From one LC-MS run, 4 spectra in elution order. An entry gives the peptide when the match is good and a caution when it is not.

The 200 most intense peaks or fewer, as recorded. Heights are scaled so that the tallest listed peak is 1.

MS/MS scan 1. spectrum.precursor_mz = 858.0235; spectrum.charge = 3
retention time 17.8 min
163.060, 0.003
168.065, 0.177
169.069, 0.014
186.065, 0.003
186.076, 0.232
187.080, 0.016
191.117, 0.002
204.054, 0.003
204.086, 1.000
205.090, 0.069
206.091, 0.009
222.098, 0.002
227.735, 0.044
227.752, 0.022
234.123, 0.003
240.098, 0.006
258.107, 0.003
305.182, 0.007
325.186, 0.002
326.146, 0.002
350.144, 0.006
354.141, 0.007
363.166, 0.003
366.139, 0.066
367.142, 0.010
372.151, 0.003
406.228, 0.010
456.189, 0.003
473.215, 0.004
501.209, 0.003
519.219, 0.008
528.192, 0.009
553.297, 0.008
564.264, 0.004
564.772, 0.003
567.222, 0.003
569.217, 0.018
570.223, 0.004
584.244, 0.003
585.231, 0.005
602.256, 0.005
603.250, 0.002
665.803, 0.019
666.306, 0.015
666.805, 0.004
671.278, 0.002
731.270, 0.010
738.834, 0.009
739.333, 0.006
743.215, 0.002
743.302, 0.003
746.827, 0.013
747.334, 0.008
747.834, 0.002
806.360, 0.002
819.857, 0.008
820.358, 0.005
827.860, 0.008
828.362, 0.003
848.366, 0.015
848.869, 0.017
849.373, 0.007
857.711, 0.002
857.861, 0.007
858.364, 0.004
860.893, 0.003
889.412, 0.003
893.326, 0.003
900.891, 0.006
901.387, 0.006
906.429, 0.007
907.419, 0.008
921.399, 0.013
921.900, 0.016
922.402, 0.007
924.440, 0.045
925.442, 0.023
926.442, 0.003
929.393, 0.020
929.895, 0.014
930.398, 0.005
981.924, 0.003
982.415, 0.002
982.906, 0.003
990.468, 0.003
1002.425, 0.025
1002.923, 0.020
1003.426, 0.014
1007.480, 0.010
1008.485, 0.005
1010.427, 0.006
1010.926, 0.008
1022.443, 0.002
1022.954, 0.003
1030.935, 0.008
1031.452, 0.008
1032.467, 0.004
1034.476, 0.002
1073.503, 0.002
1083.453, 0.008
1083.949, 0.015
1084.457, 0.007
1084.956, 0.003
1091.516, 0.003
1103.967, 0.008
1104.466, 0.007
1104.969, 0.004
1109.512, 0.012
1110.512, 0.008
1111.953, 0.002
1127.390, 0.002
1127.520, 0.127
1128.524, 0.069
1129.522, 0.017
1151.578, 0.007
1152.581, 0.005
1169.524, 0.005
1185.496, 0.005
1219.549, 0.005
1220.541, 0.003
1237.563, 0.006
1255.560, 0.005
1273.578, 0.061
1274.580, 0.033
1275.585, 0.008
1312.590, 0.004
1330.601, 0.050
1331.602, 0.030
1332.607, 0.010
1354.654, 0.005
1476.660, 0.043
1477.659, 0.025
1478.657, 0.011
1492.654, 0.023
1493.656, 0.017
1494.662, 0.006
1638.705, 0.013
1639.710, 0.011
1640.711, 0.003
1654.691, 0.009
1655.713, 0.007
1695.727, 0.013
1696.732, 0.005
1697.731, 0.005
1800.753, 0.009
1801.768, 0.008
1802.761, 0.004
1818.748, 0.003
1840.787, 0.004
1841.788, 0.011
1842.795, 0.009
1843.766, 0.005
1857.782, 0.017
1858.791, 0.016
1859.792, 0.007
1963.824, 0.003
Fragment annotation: none made
Proposed sequence: no peptide assigned
Observed mass: 2571.049 Da

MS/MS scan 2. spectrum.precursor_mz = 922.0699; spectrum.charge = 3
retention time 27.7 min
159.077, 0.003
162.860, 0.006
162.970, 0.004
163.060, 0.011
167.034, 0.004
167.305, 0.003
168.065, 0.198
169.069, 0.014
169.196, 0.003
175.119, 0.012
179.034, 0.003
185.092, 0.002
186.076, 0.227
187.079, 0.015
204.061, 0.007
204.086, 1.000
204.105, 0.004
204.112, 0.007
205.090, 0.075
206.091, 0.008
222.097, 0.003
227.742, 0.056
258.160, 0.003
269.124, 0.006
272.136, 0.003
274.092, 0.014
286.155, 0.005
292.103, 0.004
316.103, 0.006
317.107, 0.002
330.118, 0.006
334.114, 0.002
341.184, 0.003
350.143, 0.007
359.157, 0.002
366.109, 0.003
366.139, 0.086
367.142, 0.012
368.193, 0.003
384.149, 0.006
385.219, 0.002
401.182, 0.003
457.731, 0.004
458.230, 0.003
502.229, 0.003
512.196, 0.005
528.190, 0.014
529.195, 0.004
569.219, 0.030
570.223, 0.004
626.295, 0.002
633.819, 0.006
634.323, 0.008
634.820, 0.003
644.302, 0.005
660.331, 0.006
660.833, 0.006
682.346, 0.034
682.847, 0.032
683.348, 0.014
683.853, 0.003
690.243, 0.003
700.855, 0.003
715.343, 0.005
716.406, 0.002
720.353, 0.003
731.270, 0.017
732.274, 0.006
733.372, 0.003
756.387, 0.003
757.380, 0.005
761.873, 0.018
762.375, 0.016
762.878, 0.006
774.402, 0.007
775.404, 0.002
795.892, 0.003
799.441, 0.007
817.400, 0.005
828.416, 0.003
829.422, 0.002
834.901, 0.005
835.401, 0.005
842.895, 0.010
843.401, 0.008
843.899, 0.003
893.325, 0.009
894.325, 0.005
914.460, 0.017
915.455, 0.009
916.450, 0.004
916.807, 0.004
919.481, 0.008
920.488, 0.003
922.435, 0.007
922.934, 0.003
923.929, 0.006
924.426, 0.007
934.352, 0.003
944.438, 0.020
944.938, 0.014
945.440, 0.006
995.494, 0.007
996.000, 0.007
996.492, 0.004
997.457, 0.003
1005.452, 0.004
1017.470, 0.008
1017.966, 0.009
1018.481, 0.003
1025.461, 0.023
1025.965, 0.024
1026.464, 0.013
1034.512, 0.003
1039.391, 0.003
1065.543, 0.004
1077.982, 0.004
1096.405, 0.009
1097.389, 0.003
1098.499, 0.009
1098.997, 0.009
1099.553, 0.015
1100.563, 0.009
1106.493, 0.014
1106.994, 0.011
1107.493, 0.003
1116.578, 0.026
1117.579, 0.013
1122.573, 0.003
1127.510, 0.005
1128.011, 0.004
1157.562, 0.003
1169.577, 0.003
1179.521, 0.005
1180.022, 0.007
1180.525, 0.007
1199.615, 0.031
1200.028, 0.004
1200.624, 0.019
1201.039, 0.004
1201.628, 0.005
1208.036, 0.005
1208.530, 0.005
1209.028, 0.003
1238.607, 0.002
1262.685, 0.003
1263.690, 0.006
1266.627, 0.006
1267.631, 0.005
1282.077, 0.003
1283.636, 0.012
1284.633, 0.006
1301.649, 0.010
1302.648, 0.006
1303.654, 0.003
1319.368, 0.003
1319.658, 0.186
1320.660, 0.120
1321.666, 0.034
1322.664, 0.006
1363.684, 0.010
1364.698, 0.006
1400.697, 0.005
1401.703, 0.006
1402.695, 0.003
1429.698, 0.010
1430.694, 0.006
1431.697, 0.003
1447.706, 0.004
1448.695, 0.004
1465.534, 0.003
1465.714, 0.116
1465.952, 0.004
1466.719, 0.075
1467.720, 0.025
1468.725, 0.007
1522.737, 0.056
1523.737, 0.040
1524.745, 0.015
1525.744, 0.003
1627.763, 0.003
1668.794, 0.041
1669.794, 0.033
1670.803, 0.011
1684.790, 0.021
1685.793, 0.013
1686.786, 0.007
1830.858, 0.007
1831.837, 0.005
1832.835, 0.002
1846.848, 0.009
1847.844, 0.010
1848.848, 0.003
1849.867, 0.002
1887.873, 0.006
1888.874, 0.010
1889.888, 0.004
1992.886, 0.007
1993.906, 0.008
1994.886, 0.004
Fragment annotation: none made
Proposed sequence: unassigned
Observed mass: 2763.188 Da

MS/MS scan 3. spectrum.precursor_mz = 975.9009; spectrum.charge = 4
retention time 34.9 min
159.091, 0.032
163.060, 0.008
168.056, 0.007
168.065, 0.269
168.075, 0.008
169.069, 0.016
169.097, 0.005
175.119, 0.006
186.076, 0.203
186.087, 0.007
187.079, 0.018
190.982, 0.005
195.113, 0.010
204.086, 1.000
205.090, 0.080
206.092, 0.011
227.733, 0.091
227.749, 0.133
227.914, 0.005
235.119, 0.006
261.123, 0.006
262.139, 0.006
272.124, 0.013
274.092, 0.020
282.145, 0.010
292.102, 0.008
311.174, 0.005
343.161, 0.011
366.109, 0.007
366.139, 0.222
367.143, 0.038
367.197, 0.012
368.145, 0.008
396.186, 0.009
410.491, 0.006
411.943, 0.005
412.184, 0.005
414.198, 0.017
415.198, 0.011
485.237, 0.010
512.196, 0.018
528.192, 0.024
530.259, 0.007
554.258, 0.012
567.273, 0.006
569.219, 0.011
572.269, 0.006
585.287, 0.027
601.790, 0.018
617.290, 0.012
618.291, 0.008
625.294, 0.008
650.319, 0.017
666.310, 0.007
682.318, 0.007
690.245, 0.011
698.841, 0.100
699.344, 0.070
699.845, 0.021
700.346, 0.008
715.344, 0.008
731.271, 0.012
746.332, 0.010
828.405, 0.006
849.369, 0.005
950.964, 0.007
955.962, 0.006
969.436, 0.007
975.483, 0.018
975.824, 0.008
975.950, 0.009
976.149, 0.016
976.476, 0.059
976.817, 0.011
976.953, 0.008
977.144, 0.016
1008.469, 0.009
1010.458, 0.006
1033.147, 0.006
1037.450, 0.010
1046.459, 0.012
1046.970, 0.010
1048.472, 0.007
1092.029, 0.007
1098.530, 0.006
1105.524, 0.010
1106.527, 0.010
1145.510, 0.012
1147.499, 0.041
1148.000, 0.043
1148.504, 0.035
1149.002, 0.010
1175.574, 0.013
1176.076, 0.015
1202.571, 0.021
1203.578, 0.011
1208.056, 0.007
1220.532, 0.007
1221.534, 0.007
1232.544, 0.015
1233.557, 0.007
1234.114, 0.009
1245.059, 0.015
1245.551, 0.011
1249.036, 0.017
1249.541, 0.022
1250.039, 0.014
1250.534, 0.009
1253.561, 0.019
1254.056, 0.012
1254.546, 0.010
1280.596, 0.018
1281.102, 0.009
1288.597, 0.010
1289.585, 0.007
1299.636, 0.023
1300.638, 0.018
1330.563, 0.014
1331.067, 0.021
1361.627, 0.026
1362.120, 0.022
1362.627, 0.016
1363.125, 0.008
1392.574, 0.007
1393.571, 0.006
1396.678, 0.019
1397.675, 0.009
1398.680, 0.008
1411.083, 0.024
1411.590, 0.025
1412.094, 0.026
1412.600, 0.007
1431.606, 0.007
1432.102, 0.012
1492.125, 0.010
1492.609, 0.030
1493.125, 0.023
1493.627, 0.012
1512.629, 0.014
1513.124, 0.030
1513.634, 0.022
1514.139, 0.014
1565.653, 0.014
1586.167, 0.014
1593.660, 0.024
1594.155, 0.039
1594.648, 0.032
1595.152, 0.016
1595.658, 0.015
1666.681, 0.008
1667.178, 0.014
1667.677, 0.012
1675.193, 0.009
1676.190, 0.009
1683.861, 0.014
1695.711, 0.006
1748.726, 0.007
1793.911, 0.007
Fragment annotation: 367.197 [y3], 617.290 [y5], 1145.510 [y10], 1232.544 [y11], 168.065 [ox HexNAc-2H2O], 186.076 [ox HexNAc-H2O], 204.086 [ox HexNAc], 366.139 [ox HexHexNAc], 512.196 [ox HexHexNAcFuc], 528.192 [ox Hex2HexNAc], 1147.499 [Y1^2], 1249.036 [Y2^2], 1411.083 [Y4^2], 1492.125 [Y5^2], 343.161 [LND internal], 415.198 [DWL internal], 159.091 [imm W], 169.069 [ox HexNAc-2H2O M+1], 187.079 [ox HexNAc-H2O M+1], 205.090 [ox HexNAc M+1], 206.092 [ox HexNAc M+2], 367.143 [ox HexHexNAc M+1], 368.145 [ox HexHexNAc M+2], 618.291 [y5 M+1], 1148.000 [Y1^2 M+1], 1148.504 [Y1^2 M+2], 1149.002 [Y1^2 M+3], 1233.557 [y11 M+1], 1249.541 [Y2^2 M+1], 1250.039 [Y2^2 M+2], 1250.534 [Y2^2 M+3], 1411.590 [Y4^2 M+1], 1412.094 [Y4^2 M+2], 1412.600 [Y4^2 M+3]
Proposed sequence: LDWLGN(HexNAc5Hex4Fuc1)C(cam)SGLNDESYGYK - 90%
Calculated mass: 3899.5712 Da; Observed mass: 3899.574 Da

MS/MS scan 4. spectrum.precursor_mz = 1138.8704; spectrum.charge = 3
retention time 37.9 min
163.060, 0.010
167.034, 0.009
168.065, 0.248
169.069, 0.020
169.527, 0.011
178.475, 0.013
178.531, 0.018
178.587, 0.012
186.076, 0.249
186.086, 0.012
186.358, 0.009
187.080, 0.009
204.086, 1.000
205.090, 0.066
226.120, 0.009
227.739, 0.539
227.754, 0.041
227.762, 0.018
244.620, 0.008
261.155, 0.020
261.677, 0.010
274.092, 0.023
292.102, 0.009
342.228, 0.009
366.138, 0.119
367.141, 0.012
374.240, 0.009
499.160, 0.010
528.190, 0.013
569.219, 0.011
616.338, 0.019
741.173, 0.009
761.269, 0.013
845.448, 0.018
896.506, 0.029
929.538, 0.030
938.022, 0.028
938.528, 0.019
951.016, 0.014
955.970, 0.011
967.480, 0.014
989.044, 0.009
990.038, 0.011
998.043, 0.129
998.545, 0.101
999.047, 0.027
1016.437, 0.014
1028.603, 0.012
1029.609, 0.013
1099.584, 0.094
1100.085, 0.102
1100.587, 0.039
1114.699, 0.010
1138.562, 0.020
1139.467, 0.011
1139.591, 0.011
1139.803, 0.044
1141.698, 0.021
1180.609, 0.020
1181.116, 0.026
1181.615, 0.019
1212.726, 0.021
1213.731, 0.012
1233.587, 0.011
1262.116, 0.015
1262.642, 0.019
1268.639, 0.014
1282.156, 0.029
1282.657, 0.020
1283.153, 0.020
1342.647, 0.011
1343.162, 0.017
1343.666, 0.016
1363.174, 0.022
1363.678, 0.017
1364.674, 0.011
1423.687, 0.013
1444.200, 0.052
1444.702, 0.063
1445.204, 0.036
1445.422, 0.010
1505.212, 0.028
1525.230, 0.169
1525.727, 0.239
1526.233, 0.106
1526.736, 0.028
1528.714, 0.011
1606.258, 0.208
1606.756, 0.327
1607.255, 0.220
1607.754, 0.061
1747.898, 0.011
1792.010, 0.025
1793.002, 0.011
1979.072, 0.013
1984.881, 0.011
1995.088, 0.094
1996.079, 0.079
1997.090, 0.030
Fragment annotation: 261.155 [y2], 616.338 [y5], 929.538 [y8], 1028.603 [y9], 1141.698 [y10], 1212.726 [y11], 168.065 [ox HexNAc-2H2O], 186.076 [ox HexNAc-H2O], 204.086 [ox HexNAc], 366.138 [ox HexHexNAc], 528.190 [ox Hex2HexNAc], 896.506 [Y0^2], 998.043 [Y1^2], 1099.584 [Y2^2], 1180.609 [Y3^2], 1792.010 [Y0], 1995.088 [Y1], 169.069 [ox HexNAc-2H2O M+1], 187.080 [ox HexNAc-H2O M+1], 205.090 [ox HexNAc M+1], 367.141 [ox HexHexNAc M+1], 998.545 [Y1^2 M+1], 999.047 [Y1^2 M+2], 1029.609 [y9 M+1], 1100.085 [Y2^2 M+1], 1100.587 [Y2^2 M+2], 1181.116 [Y3^2 M+1], 1181.615 [Y3^2 M+2], 1213.731 [y11 M+1], 1793.002 [Y0 M+1], 1996.079 [Y1 M+1], 1997.090 [Y1 M+2]
Proposed sequence: IN(HexNAc4Hex5)NTHALVSLLQNLNK - 90%
Calculated mass: 3413.5819 Da; Observed mass: 3413.589 Da

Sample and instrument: The digesting enzyme was trypsin. Fragmentation by HCD.